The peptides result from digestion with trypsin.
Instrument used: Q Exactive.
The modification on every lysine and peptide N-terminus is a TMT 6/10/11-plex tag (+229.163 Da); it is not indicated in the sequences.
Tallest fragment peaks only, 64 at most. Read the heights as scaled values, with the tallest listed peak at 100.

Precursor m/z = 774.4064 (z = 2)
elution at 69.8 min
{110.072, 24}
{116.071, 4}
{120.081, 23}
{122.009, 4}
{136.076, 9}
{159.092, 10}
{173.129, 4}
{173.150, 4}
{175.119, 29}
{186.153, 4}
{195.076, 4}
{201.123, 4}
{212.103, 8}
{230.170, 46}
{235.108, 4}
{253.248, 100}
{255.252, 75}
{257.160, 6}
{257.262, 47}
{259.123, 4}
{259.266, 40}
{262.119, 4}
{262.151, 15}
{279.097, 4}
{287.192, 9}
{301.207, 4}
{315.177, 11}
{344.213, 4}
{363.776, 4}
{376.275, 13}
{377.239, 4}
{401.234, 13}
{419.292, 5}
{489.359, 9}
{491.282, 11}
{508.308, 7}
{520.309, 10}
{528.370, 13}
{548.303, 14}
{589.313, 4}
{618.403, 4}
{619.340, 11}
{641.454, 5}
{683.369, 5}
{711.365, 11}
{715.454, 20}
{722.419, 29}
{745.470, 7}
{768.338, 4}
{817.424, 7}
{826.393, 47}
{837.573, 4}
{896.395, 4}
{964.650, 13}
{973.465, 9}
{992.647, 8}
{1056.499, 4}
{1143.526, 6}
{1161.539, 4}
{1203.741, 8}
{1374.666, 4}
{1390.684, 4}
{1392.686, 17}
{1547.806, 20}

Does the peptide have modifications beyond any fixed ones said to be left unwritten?
No modifications to list.

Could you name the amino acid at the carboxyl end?
Arginine, i.e. R.

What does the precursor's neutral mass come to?
1546.798 Da, which is the difference m/z − 1.00728 multiplied by 2.

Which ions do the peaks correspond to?
175.119 is y1 +R, 722.419 is y6, 287.192 is b1 +G, 401.234 is b2 +N, 548.303 is b3 +F, 711.365 is b4 +Y, 826.393 is b5 +D, 973.465 is b6 +F, 1161.539 is b8 +TS, 257.160 is y2-NH3, 1056.499 is b7-H2O, 1143.526 is b8-H2O, 520.309 is a3, 683.369 is a4, 1547.806 is precursor, 120.081 is imm(F), 136.076 is imm(Y), 230.170 is intact tag

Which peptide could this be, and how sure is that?
GNFYDFTSLVR (confidence 99%)

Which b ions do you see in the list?
b1, b2, b3, b4, b5, b6 and b8.

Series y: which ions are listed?
y1 and y6.

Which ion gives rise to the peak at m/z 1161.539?
m/z 1161.539 represents b8, namely the first 8 residues (GNFYDFTS), charge 1+.